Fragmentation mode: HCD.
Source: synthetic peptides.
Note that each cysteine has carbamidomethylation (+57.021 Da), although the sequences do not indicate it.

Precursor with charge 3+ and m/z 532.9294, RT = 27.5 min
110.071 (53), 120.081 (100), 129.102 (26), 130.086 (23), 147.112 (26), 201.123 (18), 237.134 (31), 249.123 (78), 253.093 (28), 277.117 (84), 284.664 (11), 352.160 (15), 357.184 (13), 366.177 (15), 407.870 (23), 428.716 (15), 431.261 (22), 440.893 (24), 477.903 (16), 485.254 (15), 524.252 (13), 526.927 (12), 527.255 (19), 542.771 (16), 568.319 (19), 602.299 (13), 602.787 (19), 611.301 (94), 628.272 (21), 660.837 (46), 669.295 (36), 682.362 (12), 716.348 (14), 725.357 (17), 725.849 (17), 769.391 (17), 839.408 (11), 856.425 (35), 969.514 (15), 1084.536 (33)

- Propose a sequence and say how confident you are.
  FEVHDISSNHNGLK (prob. 99%)

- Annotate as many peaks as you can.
  147.112  y1
431.261  y4
568.319  y5
284.664  y5++
682.362  y6
769.391  y7
856.425  y8
428.716  y8++
969.514  y9
485.254  y9++
1084.536  y10
542.771  y10++
611.301  y11++
407.870  y11+++
660.837  y12++
440.893  y12+++
725.357  y13++
277.117  b2
628.272  b5
669.295  b12++
129.102  y1-H2O
130.086  y1-NH3
602.299  y11-H2O++
602.787  y11-NH3++
716.348  y13-H2O++
249.123  a2
526.927  p-H2O+++
527.255  p-NH3+++
201.123  int IS
237.134  int VH
253.093  int HD
352.160  int VHD
366.177  int EVH
110.071  imm H
120.081  imm F